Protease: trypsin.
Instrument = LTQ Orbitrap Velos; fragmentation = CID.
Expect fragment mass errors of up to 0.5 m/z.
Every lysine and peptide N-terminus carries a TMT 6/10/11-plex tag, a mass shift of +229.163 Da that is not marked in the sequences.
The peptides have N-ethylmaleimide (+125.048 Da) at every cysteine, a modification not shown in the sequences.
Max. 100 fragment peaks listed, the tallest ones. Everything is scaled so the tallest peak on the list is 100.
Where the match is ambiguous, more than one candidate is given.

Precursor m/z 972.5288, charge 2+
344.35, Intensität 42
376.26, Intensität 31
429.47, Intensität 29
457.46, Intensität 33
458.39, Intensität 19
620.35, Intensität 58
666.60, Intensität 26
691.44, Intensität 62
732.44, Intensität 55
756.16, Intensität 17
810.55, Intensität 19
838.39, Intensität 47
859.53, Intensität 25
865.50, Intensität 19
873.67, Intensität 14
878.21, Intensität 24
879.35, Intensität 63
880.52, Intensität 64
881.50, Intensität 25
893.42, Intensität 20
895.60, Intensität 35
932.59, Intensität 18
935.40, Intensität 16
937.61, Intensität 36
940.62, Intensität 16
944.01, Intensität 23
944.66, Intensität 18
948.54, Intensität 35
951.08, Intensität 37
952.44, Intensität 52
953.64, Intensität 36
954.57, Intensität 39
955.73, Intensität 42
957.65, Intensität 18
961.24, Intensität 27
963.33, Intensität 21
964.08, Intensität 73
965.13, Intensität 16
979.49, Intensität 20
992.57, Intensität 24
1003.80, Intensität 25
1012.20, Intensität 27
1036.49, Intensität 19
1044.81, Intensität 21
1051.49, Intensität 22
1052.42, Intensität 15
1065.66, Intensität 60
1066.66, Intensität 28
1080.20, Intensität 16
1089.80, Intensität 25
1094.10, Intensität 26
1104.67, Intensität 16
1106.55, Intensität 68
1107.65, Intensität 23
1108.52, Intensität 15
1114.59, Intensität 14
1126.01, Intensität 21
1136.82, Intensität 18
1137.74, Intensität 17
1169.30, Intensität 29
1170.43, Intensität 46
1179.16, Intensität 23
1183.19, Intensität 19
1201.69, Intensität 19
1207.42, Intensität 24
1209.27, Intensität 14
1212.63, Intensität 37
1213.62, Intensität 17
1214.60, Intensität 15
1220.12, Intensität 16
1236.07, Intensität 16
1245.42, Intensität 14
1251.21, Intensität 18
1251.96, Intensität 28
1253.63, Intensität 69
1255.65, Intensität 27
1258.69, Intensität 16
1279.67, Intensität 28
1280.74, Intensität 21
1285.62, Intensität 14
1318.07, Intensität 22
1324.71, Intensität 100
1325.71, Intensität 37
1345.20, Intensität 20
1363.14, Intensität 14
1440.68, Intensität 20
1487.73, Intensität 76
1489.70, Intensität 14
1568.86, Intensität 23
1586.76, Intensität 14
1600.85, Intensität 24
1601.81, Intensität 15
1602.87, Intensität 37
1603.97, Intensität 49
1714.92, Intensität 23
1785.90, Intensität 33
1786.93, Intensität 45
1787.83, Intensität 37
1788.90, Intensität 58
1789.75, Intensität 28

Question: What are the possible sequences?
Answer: NLYAFNLFCQK
Certainty: 99%

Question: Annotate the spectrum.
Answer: 1324.71 -> y8+ | 1487.73 -> y9+ | 1253.63 -> y7+ | 1106.55 -> y6+ | 879.35 -> y4+ | 691.44 -> b4+ | 1065.66 -> b7+ | 620.35 -> b3+ | 732.44 -> y3+ | 952.44 -> b6+ | 838.39 -> b5+ | 1212.63 -> b8+ | 1325.71 -> y8+ iso1 | 376.26 -> y1+ | 1066.66 -> b7+ iso1 | 1600.85 -> y10+ | 992.57 -> y5+ | 1568.86 -> b10+ | 1107.65 -> y6+ iso1 | 1440.68 -> b9+ | 1213.62 -> b8+ iso1 | 935.40 -> b6-NH3+ | 1601.81 -> y10+ iso1

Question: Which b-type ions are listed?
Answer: b3, b4, b5, b6, b7, b8, b9 and b10.

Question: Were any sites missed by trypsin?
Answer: No.